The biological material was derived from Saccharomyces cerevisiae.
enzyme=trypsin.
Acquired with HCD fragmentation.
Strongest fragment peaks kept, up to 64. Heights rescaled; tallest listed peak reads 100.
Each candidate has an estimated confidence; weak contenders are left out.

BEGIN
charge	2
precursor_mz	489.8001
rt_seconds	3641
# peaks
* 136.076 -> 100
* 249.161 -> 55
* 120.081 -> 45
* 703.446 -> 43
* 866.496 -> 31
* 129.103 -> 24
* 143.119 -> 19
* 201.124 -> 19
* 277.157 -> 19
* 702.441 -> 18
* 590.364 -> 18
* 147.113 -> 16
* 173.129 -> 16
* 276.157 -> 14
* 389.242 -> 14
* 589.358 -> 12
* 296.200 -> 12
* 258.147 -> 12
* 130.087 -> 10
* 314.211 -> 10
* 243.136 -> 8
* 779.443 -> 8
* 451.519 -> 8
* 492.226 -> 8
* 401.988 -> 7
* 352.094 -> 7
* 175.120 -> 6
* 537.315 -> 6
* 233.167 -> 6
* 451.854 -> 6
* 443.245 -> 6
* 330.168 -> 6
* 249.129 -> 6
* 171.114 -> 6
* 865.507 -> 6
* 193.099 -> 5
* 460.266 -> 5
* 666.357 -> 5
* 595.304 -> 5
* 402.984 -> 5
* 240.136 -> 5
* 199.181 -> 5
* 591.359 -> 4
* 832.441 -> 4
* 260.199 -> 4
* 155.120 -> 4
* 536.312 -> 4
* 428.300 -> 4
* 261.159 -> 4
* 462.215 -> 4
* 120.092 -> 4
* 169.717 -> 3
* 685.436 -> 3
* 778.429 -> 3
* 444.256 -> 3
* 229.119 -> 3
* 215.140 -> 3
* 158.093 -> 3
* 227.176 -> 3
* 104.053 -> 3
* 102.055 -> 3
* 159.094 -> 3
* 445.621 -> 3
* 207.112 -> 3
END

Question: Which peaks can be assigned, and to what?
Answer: 147.113 y1 +K, 276.157 y2 +E, 389.242 y3 +L, 589.358 y5 +SL, 702.441 y6 +L, 865.507 y7 +Y, 277.157 b2 +LY, 590.364 b5 +LSL, 703.446 b6 +L, 129.103 y1-H2O, 130.087 y1-NH3, 258.147 y2-H2O, 685.436 b6-H2O, 249.161 a2, 173.129 internal LS-CO, 199.181 internal LL-CO, 201.124 internal LS, 215.140 internal LE-CO, 227.176 internal LL, 243.136 internal LE, 296.200 internal LSL-H2O, 314.211 internal LSL, 102.055 Imm-E, 136.076 Imm-Y

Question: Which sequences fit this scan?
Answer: LYLSLLEK
Confidence: 99%

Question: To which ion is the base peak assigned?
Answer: The ion at m/z 136.076 is Imm-Y, corresponding to the immonium ion of tyrosine.

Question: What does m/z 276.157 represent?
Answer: The identity of the m/z 276.157 peak is y2: the last 2 residues (EK), charge 1+.

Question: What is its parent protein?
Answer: Glutamyl-tRNA(Gln) amidotransferase subunit A, mitochondrial (HER2, Q03557), residues 255 to 262.